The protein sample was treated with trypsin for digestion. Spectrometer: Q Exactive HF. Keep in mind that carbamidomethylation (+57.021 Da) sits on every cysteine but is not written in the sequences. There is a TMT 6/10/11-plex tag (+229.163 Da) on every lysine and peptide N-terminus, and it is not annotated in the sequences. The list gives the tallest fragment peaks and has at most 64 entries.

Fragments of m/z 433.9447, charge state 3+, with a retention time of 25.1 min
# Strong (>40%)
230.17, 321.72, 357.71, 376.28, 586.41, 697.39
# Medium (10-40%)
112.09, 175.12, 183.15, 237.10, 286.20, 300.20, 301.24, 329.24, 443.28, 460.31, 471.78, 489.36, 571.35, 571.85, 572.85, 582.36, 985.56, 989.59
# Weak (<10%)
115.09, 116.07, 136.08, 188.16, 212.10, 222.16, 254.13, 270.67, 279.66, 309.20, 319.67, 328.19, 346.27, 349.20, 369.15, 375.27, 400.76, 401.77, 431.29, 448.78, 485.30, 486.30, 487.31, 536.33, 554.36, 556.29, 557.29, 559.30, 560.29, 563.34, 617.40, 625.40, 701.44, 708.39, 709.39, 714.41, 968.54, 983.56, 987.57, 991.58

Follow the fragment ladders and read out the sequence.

Precursor neutral mass is 1298.812 Da (m/z 433.9447, charge state 3+).

y series (read from the C-terminus; start 19.018, water plus a proton):
y1 376.28: +357.26 = K(+229.16)
y2 489.36: +113.08 = L/I
y3 586.41: +97.05 = P
y4 701.44: +115.03 = D
The gap from the last y ion to the whole peptide (MH+) is 598.38, which corresponds to an unassigned stretch

For the b series, read from the N-terminus and start from a proton (1.007):
b1 329.24: +328.23 = V with the terminal +229.16
b2 443.28: +114.04 = N
b4 714.41: +271.13 = a gap that fits D + R (order open)
Between the last b ion and the whole peptide (MH+ - H2O): 567.40 = an unassigned stretch

Given the precursor mass, the b ion at 443.28 and the y ion at 701.44 break bonds that are 156.11 apart: R

Calculated mass 1298.808 Da; matched peptide VNRDPIK. The ladders do not distinguish L from I.

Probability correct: 99%
Explained peaks: 112.09 (R-17 immonium), 230.17 (tag ion), 300.20 (b3^2+), 301.24 (a1), 329.24 (b1), 349.20 (b4-17^2+), 357.71 (b4^2+), 376.28 (y1), 443.28 (b2), 486.30 (y6^2+), 489.36 (y2), 582.36 (b3-17), 586.41 (y3), 697.39 (b4-17), 701.44 (y4), 714.41 (b4)